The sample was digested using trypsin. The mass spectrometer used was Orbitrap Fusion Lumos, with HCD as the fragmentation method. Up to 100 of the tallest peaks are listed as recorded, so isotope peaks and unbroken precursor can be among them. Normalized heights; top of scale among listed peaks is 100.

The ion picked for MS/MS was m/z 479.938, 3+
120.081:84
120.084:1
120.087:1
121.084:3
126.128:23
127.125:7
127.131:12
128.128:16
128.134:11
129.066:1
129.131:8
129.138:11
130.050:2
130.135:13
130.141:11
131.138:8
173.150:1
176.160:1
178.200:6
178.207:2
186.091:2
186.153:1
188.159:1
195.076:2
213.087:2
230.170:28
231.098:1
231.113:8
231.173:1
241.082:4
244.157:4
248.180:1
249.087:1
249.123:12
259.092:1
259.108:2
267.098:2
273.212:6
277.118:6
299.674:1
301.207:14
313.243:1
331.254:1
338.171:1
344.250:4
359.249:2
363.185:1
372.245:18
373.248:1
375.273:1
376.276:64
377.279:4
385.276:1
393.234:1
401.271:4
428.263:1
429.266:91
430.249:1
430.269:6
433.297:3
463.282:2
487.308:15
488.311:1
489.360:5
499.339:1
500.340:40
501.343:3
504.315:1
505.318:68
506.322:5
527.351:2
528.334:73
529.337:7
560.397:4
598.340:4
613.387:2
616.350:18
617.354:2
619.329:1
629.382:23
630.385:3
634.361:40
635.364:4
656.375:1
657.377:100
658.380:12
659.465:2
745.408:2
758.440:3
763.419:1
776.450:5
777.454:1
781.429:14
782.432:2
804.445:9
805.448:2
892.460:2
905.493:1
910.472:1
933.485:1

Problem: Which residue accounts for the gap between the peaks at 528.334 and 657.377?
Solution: The observed gap, 129.043, agrees with the residue mass of glutamate (E), 129.043.

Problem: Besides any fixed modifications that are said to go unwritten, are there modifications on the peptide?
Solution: Yes. Modification entry: a TMT 6/10/11-plex tag on the N-terminus and a TMT 6/10/11-plex tag on K9.

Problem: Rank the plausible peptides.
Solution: [TMT6plex]-AAGVEFEEK[TMT6plex]
Reliability: very strong, 99%

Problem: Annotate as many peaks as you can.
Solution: 376.276 -> y1+ +K[TMT6plex], 505.318 -> y2+ +E, 634.361 -> y3+ +E, 781.429 -> y4+ +F, 910.472 -> y5+ +E, 301.207 -> b1+ +[TMT6plex]-A, 372.245 -> b2+ +A, 429.266 -> b3+ +G, 528.334 -> b4+ +V, 657.377 -> b5+ +E, 804.445 -> b6+ +F, 933.485 -> b7+ +E, 359.249 -> y1-NH3+, 487.308 -> y2-H2O+, 244.157 -> y2-H2O++, 616.350 -> y3-H2O+, 763.419 -> y4-H2O+, 892.460 -> y5-H2O+, 273.212 -> a1+, 344.250 -> a2+, 401.271 -> a3+, 500.340 -> a4+, 629.382 -> a5+, 776.450 -> a6+, 905.493 -> a7+, 129.066 -> AG internal, 231.098 -> EE-CO internal, 241.082 -> EE-H2O internal, 249.123 -> EF-CO internal, 259.092 -> EE internal, 259.108 -> EF-H2O internal, 277.118 -> EF internal, 120.081 -> F immonium, 230.170 -> cleaved tag, 126.128 -> tag reporter, 127.125 -> tag reporter, 127.131 -> tag reporter, 128.128 -> tag reporter, 128.134 -> tag reporter, 129.131 -> tag reporter, 129.138 -> tag reporter, 130.135 -> tag reporter, 130.141 -> tag reporter, 131.138 -> tag reporter, 121.084 -> F immonium iso1, 231.173 -> cleaved tag iso1, 373.248 -> b2+ iso1, 377.279 -> y1+ iso1, 430.269 -> b3+ iso1, 488.311 -> y2-H2O+ iso1, 501.343 -> a4+ iso1, 506.322 -> y2+ iso1, 529.337 -> b4+ iso1, 617.354 -> y3-H2O+ iso1, 630.385 -> a5+ iso1, 635.364 -> y3+ iso1, 658.380 -> b5+ iso1, 777.454 -> a6+ iso1, 782.432 -> y4+ iso1, 805.448 -> b6+ iso1